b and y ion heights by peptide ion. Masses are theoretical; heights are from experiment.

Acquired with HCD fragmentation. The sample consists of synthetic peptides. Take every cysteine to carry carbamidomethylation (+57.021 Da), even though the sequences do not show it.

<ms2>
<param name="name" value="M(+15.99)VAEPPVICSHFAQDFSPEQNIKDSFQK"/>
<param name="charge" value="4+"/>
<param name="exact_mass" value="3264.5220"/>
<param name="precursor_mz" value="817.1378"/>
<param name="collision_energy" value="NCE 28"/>
<mass>147.113 247.111 275.171 318.148 447.191 509.272 554.293 624.299 667.341 710.857 752.394 784.391 842.729 908.103 940.453 941.453 979.521 1014.987 1107.579 1333.675 1361.650 1420.707</mass>
<rel_int>159 898 100 780 315 178 86 143 559 143 181 180 88 137 925 1000 145 98 73 361 159 91</rel_int>
<label>"y1" "b2" "y2" "b3" "b4" "y4" "y9++" "y5" "y11++" "y12++" "y6" "y13++" "y21+++" "y23+++" "y24+++" "y16++" "y8" "y17++" "y9" "y11" "y23++" "y12"</label>
</ms2>

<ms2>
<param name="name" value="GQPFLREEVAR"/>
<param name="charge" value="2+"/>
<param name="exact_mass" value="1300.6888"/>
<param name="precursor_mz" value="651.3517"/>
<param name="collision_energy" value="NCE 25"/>
<mass>175.119 186.087 345.224 474.267 558.812 603.310 699.394 828.436 957.479 1056.547 1116.616 1127.584</mass>
<rel_int>1000 588 550 361 649 116 154 224 646 76 92 828</rel_int>
<label>"y1" "b2" "y3" "y4" "y9++" "y5" "b6" "b7" "b8" "b9" "y9" "b10"</label>
</ms2>

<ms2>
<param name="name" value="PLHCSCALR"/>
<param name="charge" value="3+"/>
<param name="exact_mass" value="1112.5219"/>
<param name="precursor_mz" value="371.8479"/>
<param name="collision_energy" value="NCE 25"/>
<mass>174.605 175.119 180.124 211.144 254.620 260.139 288.203 298.136 303.655 348.203 359.240 378.152 383.670 413.670 452.200 508.234 508.742 519.271 595.266 606.303 755.296 766.333 826.333</mass>
<rel_int>145 278 14 39 223 91 417 161 56 321 1000 108 181 36 589 75 595 696 75 420 23 418 37</rel_int>
<label>"b3++" "y1" "y3++" "b2" "b4++" "y4++" "y2" "b5++" "y5++" "b3" "y3" "b6++" "y6++" "b7++" "y7++" "b4" "y8++" "y4" "b5" "y5" "b6" "y6" "b7"</label>
</ms2>

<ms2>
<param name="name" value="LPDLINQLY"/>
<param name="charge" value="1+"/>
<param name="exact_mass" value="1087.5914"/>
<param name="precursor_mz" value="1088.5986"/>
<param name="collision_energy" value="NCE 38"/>
<mass>182.081 211.144 295.165 326.171 439.255 552.339 666.382 794.441</mass>
<rel_int>25 36 6 1000 314 43 33 16</rel_int>
<label>"y1" "b2" "y2" "b3" "b4" "b5" "b6" "b7"</label>
</ms2>

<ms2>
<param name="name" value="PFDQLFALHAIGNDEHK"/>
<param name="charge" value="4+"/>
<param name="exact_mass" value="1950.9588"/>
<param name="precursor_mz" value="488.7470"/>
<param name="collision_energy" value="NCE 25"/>
<mass>147.113 207.111 245.128 284.172 340.833 360.155 378.528 402.207 413.214 442.217 451.230 488.214 510.746 528.241 567.289 570.795 601.298 602.807 618.976 655.848 676.341 699.306 732.883 748.366 812.390 819.404 883.427</mass>
<rel_int>78 94 101 47 45 116 67 61 39 44 127 677 357 42 198 83 420 738 51 44 1000 119 176 38 56 58 96</rel_int>
<label>"y1" "y3++" "b2" "y2" "y9+++" "b3" "y10+++" "y11+++" "y3" "y8++" "y12+++" "b4" "y9++" "y4" "y10++" "b10++" "b5" "y11++" "y16+++" "b12++" "y12++" "y6" "y13++" "b6" "y7" "b7" "y8"</label>
</ms2>